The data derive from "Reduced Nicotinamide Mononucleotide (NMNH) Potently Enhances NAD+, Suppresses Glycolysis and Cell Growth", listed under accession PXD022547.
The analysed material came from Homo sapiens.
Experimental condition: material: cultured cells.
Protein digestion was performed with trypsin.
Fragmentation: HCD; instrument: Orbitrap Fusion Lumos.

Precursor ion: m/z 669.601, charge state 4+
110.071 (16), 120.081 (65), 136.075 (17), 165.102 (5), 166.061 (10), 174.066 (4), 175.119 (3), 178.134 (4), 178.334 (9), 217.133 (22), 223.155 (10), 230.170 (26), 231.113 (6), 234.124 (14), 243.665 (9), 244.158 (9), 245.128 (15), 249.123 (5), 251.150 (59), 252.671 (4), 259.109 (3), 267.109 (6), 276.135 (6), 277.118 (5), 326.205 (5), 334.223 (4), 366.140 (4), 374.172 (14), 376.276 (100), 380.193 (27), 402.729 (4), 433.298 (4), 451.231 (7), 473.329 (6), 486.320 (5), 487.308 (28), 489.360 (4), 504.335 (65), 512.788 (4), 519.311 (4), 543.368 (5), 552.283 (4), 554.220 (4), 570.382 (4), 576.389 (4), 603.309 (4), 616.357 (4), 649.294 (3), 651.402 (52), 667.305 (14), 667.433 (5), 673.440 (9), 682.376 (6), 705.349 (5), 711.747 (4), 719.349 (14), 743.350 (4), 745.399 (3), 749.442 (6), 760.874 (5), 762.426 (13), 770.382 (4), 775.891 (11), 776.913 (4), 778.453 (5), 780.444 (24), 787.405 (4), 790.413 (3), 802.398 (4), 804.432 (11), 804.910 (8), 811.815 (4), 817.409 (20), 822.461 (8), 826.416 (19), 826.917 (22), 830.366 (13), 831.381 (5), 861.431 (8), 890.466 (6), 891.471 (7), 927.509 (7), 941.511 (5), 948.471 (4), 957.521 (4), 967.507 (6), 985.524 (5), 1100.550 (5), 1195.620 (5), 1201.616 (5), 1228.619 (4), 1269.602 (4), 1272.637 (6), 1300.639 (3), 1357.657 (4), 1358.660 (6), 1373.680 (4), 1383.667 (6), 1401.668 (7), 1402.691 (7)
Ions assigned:
m/z 376.28: y1
m/z 504.34: y2
m/z 120.08: immonium F
m/z 251.15: b2
m/z 651.40: y3
m/z 487.31: y2-NH3
m/z 380.19: b3
m/z 230.17: cleaved tag
m/z 780.44: y4
m/z 217.13: internal-PF-CO
m/z 826.92: b14²⁺ iso1
m/z 817.41: b14-H2O²⁺
m/z 826.42: b14²⁺
m/z 136.08: immonium Y
m/z 110.07: immonium H
m/z 245.13: internal-PF
m/z 719.35: b12²⁺
m/z 667.31: b6
m/z 374.17: internal-PFE
m/z 830.37: b7
m/z 775.89: b13²⁺
m/z 223.16: a2
m/z 244.16: y2-NH3²⁺
m/z 451.23: b4
m/z 927.51: y5
m/z 267.11: internal-HE
m/z 1272.64: y19-H2O²⁺
m/z 276.14: internal-FQ
m/z 277.12: internal-FE
m/z 326.21: y3²⁺
m/z 249.12: internal-FE-CO
m/z 252.67: y2²⁺
m/z 1269.60: b10
m/z 512.79: y6²⁺
m/z 552.28: b5
m/z 948.47: b16²⁺
m/z 259.11: internal-FE-H2O
m/z 649.29: b6-H2O
Putative IDs:
#1 LHEATDYPWRPALTPFEFQK[TMT6plex]	very high, 99%
Chemical formula: C124[13C]4H184N29[15N]O33
Share of listed intensity explained: 68%
Protein: Laminin subunit gamma-1 (LAMC1, P11047)
Position in protein: 627-646
Neutral mass: 2674.375 Da
Residues the ladder does not order: L1-H2, P8-R10, P11-A12